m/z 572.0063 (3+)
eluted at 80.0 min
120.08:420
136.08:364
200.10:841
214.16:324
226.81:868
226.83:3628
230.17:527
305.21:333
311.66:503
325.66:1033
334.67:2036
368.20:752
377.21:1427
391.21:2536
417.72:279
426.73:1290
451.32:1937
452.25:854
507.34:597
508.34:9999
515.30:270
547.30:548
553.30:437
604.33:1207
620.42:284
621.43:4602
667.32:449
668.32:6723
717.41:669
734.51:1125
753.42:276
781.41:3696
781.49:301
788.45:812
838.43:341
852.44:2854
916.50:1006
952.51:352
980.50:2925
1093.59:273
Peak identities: y_1 = 451.32 | y_2 = 508.34 | y_3 = 621.43 | y_4 = 734.51 | b_1 = 452.25 | b_2 = 553.30 | b_3 = 668.32 | b_4 = 781.41 | b_5 = 852.44 | b_6 = 980.50 | b_7 = 1093.59 | b_3-CH4SO = 604.33 | b_4-CH4SO = 717.41 | b_5-CH4SO = 788.45 | b_6-CH4SO = 916.50 | a_4 = 753.42 | a_6 = 952.51 | internal AQ = 200.10 | tag ion = 305.21
Top candidate: [TMTpro]-M[Oxidation]TDIAQLLGK[TMTpro]
Estimated confidence: 99%
Modified residues: a TMTpro tag on the N-terminus, oxidation on M1 and a TMTpro tag on K10
Molecular formula: C63[13C]14H134N14[15N]4O22S
Precursor error: -1.2 ppm
Bond coverage: 9 of 9
Stretches of unproven order: none

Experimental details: Proteins were cut into peptides with trypsin. What were the spectra measured on? Orbitrap Fusion Lumos.